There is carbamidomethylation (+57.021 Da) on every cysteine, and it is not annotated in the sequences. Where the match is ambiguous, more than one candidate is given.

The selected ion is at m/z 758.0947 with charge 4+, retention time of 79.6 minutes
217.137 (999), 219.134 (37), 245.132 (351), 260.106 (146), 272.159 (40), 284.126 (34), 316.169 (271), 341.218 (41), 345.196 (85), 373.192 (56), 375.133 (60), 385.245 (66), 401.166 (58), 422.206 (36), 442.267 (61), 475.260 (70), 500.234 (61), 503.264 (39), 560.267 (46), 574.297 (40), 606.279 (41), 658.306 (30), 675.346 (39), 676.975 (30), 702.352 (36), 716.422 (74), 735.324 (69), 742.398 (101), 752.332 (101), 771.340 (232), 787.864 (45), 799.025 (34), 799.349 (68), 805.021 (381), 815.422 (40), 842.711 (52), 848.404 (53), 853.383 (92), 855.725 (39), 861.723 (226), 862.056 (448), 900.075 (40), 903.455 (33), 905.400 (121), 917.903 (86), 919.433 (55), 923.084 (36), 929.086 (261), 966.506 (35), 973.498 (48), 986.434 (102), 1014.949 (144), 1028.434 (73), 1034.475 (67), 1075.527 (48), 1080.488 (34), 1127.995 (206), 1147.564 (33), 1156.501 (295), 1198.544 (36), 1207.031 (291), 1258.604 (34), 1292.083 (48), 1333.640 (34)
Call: MIAMGITGPEGHEMCRPEEVEAEATQR - very high
PTMs: only the fixed ones | Molecular formula: C123H201N37O44S4 | Theoretical neutral mass: 3028.3511 Da | Share of listed intensity explained: 76% | Taxon: Nematostella vectensis | Neutral mass: 3028.350 Da
Assignments:
| m/z | ion |
|---|---|
| 217.137 | a(2) |
| 245.132 | b(2) |
| 260.106 | internal AMG |
| 272.159 | internal GIT |
| 284.126 | internal GPE |
| 316.169 | b(3) |
| 373.192 | internal IAMG |
| 401.166 | internal EAEA |
| 475.260 | y(4) |
| 658.306 | y(6)-NH3 |
| 675.346 | y(6) |
| 676.975 | y(17)+++ |
| 752.332 | y(19)+++ |
| 771.340 | y(20)+++ |
| 787.864 | y(13)++ |
| 805.021 | y(21)+++ |
| 842.711 | y(22)+++ |
| 853.383 | y(14)++ |
| 861.723 | y(23)+++ |
| 862.056 | y(23)+++ isotope |
| 903.455 | y(8) |
| 905.400 | y(24)+++ |
| 917.903 | y(15)++ |
| 929.086 | y(25)+++ |
| 986.434 | y(16)++ |
| 1014.949 | y(17)++ |
| 1127.995 | y(19)++ |
| 1156.501 | y(20)++ |
| 1207.031 | y(21)++ |
| 1258.604 | y(11) |
| 1292.083 | y(23)++ |

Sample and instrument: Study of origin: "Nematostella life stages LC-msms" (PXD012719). The specimen is from Nematostella vectensis. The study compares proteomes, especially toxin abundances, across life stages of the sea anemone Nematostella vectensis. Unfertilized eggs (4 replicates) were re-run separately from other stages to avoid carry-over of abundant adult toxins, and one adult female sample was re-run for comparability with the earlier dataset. Enzymatic digestion was performed using trypsin. Setup: Q Exactive, HCD.